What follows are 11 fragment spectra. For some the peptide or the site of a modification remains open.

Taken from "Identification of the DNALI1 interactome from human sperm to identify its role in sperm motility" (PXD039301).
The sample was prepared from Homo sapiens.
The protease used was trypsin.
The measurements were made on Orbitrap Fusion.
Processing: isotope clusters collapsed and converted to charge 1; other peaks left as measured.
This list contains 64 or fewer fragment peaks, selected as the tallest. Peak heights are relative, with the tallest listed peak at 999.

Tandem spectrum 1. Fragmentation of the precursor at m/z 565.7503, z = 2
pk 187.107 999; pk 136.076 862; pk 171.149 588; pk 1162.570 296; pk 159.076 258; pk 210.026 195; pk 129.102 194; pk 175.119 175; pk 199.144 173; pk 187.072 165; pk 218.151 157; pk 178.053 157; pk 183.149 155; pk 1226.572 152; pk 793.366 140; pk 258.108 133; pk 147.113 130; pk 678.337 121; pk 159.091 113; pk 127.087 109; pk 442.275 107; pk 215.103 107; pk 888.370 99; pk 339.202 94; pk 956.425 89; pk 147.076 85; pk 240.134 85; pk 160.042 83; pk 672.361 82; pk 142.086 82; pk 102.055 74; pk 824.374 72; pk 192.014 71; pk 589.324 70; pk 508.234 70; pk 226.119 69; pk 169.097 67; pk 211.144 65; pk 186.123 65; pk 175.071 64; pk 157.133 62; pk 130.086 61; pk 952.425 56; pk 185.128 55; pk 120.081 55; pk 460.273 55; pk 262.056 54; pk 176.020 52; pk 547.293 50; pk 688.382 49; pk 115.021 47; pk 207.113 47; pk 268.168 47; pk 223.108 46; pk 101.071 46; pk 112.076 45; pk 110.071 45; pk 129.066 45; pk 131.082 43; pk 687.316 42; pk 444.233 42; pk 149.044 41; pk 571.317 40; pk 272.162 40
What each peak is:
ion	m/z
immonium Y	136.076
y1	175.119
y6	793.366
y5	678.337
immonium W	159.091
y7	956.425
a2	147.076
b2	175.071
y3	460.273
y4	547.293
Sequence: SSYDMSWVR - 95%

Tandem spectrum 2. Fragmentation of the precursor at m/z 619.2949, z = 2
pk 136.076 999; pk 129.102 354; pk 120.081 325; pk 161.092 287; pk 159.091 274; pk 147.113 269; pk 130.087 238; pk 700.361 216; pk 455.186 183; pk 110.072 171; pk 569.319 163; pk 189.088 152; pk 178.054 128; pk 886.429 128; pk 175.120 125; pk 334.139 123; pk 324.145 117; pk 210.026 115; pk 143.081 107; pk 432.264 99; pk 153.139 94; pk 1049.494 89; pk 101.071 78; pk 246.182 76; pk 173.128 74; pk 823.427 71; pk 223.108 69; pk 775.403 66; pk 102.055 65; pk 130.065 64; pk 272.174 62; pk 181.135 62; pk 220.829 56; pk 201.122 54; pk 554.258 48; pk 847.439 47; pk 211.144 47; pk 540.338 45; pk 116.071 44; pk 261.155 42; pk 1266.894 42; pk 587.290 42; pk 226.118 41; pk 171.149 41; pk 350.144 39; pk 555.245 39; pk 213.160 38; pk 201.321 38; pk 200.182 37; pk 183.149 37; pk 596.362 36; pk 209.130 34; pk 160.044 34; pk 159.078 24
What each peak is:
ion	m/z
immonium Y	136.076
y1-H2O	129.102
a2	161.092
immonium W	159.091
y1	147.113
y1-NH3	130.087
y5	700.361
int. WMH	455.186
immonium H	110.072
y4	569.319
b2	189.088
y6	886.429
b3-H2O	334.139
int. HW	324.145
y3	432.264
y7	1049.494
y2	246.182
int. MHWV	554.258
Sequence: TSYWMHWVK - 99%

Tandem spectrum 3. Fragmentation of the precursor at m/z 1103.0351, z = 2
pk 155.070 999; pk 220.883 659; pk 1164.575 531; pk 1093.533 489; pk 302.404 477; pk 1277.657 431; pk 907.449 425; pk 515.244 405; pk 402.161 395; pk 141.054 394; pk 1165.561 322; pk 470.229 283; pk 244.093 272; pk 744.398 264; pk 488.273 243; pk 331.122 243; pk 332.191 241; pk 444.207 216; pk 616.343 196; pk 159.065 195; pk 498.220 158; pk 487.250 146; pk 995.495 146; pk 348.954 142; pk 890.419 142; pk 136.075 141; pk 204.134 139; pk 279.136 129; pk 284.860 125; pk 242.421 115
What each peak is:
ion	m/z
y9	1164.575
y8	1093.533
y10	1277.657
y7	907.449
b5	515.244
b4	402.161
int. EN	244.093
y6	744.398
y4	488.273
int. SEN	331.122
y3	332.191
int. SENI	444.207
y5	616.343
b5-NH3	498.220
a5	487.250
immonium Y	136.075
y2	204.134
Sequence: ASENIYSYLAWYQQK(+27.99)QGK - 90%

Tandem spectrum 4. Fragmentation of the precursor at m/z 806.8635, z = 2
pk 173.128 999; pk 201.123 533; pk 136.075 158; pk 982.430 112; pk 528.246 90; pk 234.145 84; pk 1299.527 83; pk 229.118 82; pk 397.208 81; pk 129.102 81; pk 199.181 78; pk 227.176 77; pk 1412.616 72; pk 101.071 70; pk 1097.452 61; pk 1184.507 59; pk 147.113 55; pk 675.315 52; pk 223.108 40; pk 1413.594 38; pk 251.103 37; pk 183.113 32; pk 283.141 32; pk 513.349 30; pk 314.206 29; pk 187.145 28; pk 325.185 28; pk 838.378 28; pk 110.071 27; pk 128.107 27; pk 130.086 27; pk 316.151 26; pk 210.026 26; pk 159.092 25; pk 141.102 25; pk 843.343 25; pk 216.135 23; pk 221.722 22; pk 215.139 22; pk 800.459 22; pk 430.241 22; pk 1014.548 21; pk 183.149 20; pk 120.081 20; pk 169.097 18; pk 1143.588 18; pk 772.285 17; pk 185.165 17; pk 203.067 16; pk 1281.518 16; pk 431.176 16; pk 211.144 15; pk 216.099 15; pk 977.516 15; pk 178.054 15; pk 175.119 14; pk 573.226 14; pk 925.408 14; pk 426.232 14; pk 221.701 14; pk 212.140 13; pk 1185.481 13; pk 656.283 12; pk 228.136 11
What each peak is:
ion	m/z
a2	173.128
b2	201.123
immonium Y	136.075
y8	982.430
y4	528.246
y2	234.145
y11	1299.527
int. LD	229.118
y3	397.208
y1-H2O	129.102
y12	1412.616
y9	1097.452
y10	1184.507
y1	147.113
y5	675.315
int. SY-CO	223.108
int. SY	251.103
b2-H2O	183.113
b3	314.206
y6	838.378
y1-NH3	130.086
int. LDS	316.151
y2-H2O	216.135
immonium F	120.081
int. DS	203.067
y11-H2O	1281.518
int. LDSD	431.176
y7	925.408
Sequence: TVLDSDGSYFMYSK - 99%

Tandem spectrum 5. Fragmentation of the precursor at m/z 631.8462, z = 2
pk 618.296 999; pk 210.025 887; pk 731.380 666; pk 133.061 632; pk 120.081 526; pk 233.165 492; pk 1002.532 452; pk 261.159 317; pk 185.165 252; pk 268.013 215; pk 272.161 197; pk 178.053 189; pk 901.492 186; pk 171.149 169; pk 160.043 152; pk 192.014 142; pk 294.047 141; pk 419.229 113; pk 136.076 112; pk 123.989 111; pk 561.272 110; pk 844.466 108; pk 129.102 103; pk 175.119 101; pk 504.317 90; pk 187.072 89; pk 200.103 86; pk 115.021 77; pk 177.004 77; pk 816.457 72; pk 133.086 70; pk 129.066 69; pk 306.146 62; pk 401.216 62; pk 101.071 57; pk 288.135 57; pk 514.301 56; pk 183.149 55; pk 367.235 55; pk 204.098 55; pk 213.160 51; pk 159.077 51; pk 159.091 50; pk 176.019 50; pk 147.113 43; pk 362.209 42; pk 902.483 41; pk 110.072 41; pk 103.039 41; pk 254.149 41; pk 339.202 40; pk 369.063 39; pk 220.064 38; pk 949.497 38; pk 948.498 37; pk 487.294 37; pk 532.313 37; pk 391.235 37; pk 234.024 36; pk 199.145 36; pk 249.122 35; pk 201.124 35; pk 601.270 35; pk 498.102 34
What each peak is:
ion	m/z
y6	618.296
y7	731.380
immonium F	120.081
a2	233.165
y10	1002.532
b2	261.159
int. TGL	272.161
y9	901.492
b4	419.229
y5	561.272
y8	844.466
y1	175.119
a5	504.317
int. FTG	306.146
b4-H2O	401.216
int. FTG-H2O	288.135
b5-H2O	514.301
int. TG	159.077
b3	362.209
int. TGL-H2O	254.149
b5	532.313
a4	391.235
int. FT	249.122
y6-NH3	601.270
Sequence: LFTGLIGGTNNR - 99%

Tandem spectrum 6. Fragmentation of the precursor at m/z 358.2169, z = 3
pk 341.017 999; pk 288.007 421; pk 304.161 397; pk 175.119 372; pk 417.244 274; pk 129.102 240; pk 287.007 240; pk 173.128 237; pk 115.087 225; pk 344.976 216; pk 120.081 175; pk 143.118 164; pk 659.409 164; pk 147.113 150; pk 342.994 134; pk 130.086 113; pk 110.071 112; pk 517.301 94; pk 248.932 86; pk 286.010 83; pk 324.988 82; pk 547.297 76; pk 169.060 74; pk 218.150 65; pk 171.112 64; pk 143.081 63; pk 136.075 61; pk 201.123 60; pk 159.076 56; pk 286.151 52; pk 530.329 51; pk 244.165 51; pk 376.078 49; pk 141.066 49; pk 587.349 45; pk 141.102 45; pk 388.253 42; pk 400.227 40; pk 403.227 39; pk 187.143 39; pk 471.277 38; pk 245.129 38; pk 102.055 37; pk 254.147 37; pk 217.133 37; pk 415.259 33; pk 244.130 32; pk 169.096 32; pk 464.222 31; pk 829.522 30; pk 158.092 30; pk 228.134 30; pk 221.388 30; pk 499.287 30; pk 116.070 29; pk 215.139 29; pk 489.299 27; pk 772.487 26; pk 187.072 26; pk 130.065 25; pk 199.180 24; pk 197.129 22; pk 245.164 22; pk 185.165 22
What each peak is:
ion	m/z
y1-H2O	129.102
y3^2	173.128
a2	115.087
y1	147.113
y1-NH3	130.086
y4	517.301
b2	143.081
y7^2	415.259
b3	244.130
y7	829.522
y4-H2O	499.287
Sequence: AATALKD(+57.02)VVK - 40%

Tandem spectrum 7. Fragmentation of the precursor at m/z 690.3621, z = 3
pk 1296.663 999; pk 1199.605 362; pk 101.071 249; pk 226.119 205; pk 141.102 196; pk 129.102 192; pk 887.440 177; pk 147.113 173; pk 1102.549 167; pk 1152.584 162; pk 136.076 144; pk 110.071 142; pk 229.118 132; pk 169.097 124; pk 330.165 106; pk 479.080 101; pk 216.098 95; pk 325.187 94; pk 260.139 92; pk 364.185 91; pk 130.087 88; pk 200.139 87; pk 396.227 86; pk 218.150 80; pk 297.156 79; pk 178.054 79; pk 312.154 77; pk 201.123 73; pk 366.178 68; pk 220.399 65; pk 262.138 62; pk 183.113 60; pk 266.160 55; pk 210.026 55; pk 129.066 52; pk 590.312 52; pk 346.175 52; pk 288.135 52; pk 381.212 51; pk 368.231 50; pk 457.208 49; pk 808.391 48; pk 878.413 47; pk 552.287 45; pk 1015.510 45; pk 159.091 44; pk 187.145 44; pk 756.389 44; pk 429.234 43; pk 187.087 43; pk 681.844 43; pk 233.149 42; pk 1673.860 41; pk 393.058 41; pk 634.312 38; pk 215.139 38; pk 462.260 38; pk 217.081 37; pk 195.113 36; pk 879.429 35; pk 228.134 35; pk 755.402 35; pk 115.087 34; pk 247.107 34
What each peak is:
ion	m/z
y11	1296.663
y10	1199.605
immonium Q	101.071
int. PQ	226.119
a2	141.102
y1-H2O	129.102
y1	147.113
y9	1102.549
immonium Y	136.076
b2	169.097
int. PQV	325.187
int. VYT	364.185
y1-NH3	130.087
int. AK	200.139
b4	396.227
b3	297.156
y2	262.138
int. VYT-H2O	346.175
a4	368.231
int. TI-CO	187.145
b7-NH3	756.389
y14	1673.860
int. TI	215.139
int. PP	195.113
int. QV	228.134
b7-H2O	755.402
Sequence: APQVYTIPPPK(+27.99)EQMAKDK - 20%; APQVYTIPPPKEQMAK(+27.99)DK - 15%
Same sequence; the site is what is uncertain.

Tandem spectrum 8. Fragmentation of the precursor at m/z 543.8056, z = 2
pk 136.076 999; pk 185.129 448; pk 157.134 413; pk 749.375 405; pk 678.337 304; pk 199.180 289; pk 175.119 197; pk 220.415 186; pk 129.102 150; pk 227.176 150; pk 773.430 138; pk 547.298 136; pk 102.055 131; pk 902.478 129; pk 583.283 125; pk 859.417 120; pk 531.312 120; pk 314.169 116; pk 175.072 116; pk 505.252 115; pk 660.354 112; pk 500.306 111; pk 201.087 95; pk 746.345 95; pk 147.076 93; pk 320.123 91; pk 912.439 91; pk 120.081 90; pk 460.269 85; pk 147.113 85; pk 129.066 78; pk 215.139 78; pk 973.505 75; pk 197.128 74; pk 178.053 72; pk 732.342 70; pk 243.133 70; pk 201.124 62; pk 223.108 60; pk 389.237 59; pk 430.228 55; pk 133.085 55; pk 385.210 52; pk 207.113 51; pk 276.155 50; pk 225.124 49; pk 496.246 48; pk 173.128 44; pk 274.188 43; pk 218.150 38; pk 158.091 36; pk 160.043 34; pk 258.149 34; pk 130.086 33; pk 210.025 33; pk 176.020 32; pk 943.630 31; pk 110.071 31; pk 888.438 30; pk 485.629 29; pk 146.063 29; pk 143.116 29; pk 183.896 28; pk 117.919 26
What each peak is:
ion	m/z
b2	185.129
a2	157.134
y1-H2O	129.102
y7	773.430
immonium E	102.055
y8	902.478
y5	531.312
b3	314.169
y4	460.269
y1	147.113
y9	973.505
y3	389.237
y2	276.155
y2-H2O	258.149
y1-NH3	130.086
Sequence: LAEVE(+14.02)AALEK - 45%

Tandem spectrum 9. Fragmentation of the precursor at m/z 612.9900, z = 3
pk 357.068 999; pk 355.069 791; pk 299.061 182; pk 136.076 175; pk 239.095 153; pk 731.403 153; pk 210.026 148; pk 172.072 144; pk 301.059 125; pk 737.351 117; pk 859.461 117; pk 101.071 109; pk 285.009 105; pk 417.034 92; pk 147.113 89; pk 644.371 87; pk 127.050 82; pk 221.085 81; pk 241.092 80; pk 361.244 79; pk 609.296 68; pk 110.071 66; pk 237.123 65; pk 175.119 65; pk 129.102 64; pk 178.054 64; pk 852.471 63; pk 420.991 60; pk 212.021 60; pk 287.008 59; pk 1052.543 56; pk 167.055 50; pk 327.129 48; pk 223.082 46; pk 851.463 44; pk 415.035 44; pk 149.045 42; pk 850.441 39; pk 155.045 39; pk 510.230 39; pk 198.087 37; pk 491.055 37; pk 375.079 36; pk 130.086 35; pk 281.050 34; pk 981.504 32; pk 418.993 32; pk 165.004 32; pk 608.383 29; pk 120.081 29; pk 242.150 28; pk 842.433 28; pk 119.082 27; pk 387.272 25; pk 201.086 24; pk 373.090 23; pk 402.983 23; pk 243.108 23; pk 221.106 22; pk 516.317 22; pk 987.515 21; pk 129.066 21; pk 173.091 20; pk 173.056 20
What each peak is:
ion	m/z
y7	731.403
b7	737.351
y8	859.461
immonium Q	101.071
y6	644.371
b6	609.296
immonium H	110.071
y1	175.119
a2	129.102
b8	850.441
b5	510.230
y8-NH3	842.433
y3	387.272
y4	516.317
y9	987.515
Sequence: GVHSEVQLQQSGAELVR - 99%

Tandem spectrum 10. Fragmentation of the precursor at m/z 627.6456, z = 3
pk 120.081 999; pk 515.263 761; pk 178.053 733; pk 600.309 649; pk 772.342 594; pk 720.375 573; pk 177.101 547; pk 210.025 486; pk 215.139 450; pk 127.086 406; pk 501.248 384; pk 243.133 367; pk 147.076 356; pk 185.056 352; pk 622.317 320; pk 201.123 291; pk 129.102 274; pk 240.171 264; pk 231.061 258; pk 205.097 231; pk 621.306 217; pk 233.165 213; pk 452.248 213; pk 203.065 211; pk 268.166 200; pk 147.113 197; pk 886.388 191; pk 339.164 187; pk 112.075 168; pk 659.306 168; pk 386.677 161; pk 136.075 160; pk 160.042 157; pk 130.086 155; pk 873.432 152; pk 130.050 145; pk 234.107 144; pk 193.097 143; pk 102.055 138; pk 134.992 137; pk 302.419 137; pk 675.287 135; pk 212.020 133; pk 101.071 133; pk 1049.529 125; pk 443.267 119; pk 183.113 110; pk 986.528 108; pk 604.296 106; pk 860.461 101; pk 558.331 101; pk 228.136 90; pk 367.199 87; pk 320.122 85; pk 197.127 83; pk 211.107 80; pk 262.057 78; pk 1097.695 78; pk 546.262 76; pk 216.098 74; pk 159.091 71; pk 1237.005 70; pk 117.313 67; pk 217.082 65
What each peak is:
ion	m/z
y4	515.263
y6	772.342
a2	215.139
b2	243.133
y1-H2O	129.102
y1	147.113
y7	886.388
y6^2	386.677
y1-NH3	130.086
immonium E	102.055
y5	675.287
Sequence: LEPSGPISTINPC(+57.02)PPC(+71.04)K - 40%

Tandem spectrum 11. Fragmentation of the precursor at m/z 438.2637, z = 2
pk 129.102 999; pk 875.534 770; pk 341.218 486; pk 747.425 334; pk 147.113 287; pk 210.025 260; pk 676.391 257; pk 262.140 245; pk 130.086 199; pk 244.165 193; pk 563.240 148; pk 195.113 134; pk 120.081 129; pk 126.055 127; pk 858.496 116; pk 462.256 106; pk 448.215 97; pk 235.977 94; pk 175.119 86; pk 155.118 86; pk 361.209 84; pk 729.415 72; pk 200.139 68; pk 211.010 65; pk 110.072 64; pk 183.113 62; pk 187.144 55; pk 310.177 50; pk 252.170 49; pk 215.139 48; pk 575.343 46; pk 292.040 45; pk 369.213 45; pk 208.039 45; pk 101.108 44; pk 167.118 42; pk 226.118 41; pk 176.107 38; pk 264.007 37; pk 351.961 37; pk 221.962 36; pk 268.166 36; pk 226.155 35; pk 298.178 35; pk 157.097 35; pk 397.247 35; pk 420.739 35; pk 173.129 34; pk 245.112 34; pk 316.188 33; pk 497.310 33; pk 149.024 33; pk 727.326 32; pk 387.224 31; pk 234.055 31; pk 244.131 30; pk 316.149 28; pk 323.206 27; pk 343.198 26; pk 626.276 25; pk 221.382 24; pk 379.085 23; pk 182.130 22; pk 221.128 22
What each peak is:
ion	m/z
y1-H2O	129.102
y7	747.425
y1	147.113
y6	676.391
y2	262.140
y1-NH3	130.086
y4	462.256
y3	361.209
b7	729.415
b2	200.139
b2-NH3	183.113
y5	575.343
a1	101.108
int. TLT-H2O	298.178
b4-NH3	397.247
y2-NH3	245.112
int. TLT	316.188
b5-H2O	497.310
int. ATLT	387.224
y2-H2O	244.131
int. TVD	316.149
y3-H2O	343.198
b2-H2O	182.130
Sequence: KATLTVDK - 99%